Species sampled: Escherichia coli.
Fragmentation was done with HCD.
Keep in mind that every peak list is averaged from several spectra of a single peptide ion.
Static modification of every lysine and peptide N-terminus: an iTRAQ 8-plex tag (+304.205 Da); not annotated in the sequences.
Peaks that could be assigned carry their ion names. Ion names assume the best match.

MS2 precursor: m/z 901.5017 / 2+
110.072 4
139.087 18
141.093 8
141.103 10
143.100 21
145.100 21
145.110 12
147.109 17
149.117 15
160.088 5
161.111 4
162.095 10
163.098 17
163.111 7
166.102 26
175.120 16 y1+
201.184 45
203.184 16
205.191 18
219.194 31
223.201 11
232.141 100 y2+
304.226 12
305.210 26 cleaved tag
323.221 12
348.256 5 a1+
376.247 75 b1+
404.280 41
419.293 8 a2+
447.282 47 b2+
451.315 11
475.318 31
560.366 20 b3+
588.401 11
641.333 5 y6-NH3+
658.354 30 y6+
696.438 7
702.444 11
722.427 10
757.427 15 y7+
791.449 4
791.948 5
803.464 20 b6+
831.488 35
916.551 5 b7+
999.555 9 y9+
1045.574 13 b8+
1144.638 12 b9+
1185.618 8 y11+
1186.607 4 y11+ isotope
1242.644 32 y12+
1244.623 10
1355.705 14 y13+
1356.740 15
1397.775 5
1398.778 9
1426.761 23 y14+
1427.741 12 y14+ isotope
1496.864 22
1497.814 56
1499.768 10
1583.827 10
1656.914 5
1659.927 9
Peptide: AALGGEIEVPTLDGR (0.99)
PTMs: only the fixed ones | Chemical formula: C71[13C]7H132N21[15N]O26 | Calculated mass: 1800.9888 Da | Backbone bonds with an ion: 10 of 14 | Residues whose order the peaks leave open: G5-E6, P10-D13